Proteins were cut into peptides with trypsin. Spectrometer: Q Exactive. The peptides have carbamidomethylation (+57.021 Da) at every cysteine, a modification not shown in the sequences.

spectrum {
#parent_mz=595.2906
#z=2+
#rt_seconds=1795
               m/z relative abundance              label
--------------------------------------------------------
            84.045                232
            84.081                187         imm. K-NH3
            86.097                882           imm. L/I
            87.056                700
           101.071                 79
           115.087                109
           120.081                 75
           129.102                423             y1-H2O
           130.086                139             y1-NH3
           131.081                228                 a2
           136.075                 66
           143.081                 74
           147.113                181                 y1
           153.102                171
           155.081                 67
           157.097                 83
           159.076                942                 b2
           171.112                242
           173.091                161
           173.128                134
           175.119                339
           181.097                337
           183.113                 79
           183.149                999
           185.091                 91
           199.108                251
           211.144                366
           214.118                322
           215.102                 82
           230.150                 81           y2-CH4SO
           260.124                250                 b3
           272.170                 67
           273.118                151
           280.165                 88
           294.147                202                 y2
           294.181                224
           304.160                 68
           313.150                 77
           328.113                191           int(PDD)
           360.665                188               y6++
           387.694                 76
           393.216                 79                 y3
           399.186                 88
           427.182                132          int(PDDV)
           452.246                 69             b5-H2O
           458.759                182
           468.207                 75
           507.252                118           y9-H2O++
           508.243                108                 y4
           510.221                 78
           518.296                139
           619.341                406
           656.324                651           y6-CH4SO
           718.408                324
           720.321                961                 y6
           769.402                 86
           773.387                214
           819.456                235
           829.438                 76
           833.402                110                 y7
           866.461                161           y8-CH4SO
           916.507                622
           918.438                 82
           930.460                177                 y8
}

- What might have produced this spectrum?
  TGTPLPDDVM(+15.99)K
Probability correct: 0.99